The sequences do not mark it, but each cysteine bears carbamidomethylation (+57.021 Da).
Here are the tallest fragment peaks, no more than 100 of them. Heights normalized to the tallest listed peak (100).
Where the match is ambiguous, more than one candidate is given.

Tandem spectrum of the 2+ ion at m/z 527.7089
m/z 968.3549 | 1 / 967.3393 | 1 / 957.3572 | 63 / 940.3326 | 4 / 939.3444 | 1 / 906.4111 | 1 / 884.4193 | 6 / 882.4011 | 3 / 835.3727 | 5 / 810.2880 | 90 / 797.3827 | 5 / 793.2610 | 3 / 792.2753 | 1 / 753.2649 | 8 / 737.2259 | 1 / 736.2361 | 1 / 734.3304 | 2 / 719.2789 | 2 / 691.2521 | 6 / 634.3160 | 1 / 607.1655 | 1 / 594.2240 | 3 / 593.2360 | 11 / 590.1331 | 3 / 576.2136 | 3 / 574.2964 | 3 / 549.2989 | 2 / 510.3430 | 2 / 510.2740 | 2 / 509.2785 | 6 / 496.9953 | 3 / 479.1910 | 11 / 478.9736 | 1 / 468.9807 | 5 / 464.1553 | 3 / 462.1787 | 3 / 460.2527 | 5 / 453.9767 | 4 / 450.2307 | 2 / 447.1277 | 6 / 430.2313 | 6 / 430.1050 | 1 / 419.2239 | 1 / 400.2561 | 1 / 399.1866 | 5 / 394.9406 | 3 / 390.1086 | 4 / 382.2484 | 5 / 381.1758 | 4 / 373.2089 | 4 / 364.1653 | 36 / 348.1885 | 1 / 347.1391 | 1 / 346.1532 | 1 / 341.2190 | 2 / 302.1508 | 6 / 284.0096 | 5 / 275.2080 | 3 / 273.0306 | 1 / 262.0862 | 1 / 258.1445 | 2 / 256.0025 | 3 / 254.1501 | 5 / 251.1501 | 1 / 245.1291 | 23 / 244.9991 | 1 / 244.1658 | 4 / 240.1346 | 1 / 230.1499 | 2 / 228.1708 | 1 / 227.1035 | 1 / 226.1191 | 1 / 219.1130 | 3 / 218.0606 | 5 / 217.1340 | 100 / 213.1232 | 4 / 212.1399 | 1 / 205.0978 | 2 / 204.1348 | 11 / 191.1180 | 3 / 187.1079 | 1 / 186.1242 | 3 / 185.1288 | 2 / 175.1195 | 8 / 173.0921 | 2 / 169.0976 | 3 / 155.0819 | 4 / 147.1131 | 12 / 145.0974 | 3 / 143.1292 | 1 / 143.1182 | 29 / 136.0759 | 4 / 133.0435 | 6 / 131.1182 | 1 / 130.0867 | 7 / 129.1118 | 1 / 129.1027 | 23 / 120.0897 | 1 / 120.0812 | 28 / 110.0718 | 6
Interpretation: PFGCNDCGK
Match probability: 99%
Monoisotopic mass: 1053.4008 Da
Error: +2.3 ppm
Explained intensity: 68%
Species: Homo sapiens
Order not shown by the fragments: none
Peak annotations: [(147.1131, "y1"), (204.1348, "y2"), (364.1653, "y3"), (479.1910, "y4"), (593.2360, "y5"), (753.2649, "y6"), (810.2880, "y7"), (957.3572, "y8"), (245.1291, "b2"), (302.1508, "b3"), (462.1787, "b4"), (691.2521, "b6"), (129.1027, "y1-18"), (130.0867, "y1-17"), (186.1242, "y2-18"), (187.1079, "y2-17"), (346.1532, "y3-18"), (347.1391, "y3-17"), (736.2361, "y6-17"), (792.2753, "y7-18"), (793.2610, "y7-17"), (939.3444, "y8-18"), (940.3326, "y8-17"), (217.1340, "a2"), (205.0978, "int FG"), (218.0606, "int GC"), (390.1086, "int CND"), (447.1277, "int GCND"), (120.0812, "immonium F"), (133.0435, "immonium C(cam)")]

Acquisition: In terms of species, the sample is from Homo sapiens. Sample details: strain: HEK293T; material: cells; method: Q Exactive, data-dependent MS/MS. enzyme=trypsin. Fragmentation was done with HCD.